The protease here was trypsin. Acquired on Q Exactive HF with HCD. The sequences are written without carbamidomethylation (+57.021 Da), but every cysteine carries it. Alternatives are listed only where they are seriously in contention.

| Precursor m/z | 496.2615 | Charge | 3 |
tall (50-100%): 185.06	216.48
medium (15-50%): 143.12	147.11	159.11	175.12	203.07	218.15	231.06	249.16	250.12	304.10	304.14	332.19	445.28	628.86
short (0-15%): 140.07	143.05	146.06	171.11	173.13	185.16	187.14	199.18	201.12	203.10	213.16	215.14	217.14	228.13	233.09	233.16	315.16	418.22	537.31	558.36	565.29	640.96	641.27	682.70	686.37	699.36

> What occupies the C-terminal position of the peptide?
Lysine [K].

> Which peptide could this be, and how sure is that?
DDSLRPNMILNAK
Estimated probability: 0.99

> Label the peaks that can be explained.
y1	147.11
y2	218.15
y3	332.19
y4	445.28
y5	558.36
y11^2	628.86
y12^2	686.37
b2	231.06
y2-NH3	201.12
y3-NH3	315.16
a2	203.07

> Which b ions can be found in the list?
b2.